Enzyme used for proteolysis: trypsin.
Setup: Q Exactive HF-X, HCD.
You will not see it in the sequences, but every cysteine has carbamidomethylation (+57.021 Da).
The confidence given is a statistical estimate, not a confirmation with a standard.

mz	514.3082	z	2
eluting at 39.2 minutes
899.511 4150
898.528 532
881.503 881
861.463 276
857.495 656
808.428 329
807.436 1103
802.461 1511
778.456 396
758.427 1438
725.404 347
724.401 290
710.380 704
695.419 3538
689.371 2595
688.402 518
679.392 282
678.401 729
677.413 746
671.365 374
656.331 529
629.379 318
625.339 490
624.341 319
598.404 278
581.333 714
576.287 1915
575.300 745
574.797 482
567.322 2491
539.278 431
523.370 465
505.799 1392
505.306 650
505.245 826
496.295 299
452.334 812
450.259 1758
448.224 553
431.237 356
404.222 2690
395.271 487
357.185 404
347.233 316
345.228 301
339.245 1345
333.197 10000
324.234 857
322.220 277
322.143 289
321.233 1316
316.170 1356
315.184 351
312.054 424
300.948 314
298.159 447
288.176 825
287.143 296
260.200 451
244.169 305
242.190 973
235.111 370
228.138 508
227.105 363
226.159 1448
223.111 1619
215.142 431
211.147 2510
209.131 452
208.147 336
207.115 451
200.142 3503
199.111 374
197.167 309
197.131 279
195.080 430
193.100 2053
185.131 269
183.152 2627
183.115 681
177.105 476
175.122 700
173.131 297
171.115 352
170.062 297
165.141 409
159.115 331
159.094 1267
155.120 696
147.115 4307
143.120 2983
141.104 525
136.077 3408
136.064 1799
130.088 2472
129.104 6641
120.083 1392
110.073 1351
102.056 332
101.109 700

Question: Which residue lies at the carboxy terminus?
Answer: K, lysine.

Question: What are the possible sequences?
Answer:
1. KPIIAGN(deam)WK: 0.99

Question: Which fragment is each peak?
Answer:
101.109  a1
129.104  y1-H2O
130.088  y1-NH3
147.115  y1
159.094  W immonium
208.147  b2-H2O
209.131  b2-NH3
226.159  b2
315.184  y2-H2O
316.170  y2-NH3
321.233  b3-H2O
322.220  b3-NH3
324.234  internal PII
333.197  y2
339.245  b3
357.185  internal IAGN(deam)
395.271  internal PIIA
448.224  y3
450.259  y8²⁺
452.334  b4
505.245  y4
505.306  parent-H2O²⁺
505.799  parent-NH3²⁺
523.370  b5
567.322  internal PIIAGN(deam)
576.287  y5
677.413  b7-H2O
689.371  y6
695.419  b7
802.461  y7
881.503  b8
899.511  y8

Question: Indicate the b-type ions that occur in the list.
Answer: b2, b3, b4, b5, b7 and b8.

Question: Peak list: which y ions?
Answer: y1, y2, y3, y4, y5, y6, y7 and y8.

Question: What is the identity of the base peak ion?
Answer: m/z 333.197 corresponds to y2, i.e. the last 2 residues (WK), charge 1+.